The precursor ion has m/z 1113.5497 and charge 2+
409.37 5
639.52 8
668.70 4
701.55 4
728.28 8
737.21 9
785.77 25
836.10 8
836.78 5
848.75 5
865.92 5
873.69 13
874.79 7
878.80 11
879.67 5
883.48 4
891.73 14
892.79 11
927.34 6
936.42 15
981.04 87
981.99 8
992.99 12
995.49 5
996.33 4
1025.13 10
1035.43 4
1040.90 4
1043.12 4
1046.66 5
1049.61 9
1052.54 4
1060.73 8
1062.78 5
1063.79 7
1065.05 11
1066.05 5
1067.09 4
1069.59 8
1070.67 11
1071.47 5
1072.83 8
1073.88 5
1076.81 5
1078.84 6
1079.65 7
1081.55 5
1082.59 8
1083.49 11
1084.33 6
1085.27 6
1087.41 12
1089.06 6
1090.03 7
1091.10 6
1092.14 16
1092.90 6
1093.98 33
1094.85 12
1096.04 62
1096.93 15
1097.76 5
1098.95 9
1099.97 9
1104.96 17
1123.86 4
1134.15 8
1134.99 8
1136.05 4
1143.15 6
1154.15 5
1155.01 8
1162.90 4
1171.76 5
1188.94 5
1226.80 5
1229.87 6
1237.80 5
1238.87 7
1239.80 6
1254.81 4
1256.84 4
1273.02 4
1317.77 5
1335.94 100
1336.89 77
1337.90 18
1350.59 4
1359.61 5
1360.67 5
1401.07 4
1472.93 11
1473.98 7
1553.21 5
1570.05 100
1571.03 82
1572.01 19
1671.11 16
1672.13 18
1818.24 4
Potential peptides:
1) ELLSLTPHPEGGFFYESFR - very strong, 99%
Modifications: none | Precursor error: +2.5 ppm | Share of listed intensity explained: 43% | Bonds covered: 8 of 18 | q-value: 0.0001 | Neutral mass: 2225.085 Da | Order not shown by the fragments: E1-L3, S4-T6, E10-F13, Y15-E16, S17-R19
Peak labels: y3 409.37, b6-H2O 639.52, y11^2+ 668.70, y5 701.55, y12^2+ 737.21, y13^2+ 785.77, y6 848.75, b8-H2O 873.69, b8-H2O 13C 874.79, b8 891.73, y16^2+ 936.42, prec-H2O^2+ 1104.96, y10 1238.87, y11-H2O 1317.77, y11 1335.94, y11 13C 1336.89, y12 1472.93, y12 13C 1473.98, y13 1570.05, y13 13C 1571.03, y14 or b15-H2O 1671.11, b16 1818.24

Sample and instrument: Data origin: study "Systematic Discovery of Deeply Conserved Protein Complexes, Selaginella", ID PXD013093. The sample derives from Selaginella moellendorffii. Conditions of this sample: run type: fraction series; material: green tissue; extract: native protein extract, size exclusion chromatography; fraction: SEC fraction 26. Protein cleavage by trypsin. The instrument was Orbitrap Fusion Lumos. Fragment masses are of low resolution, good to about 0.5 m/z.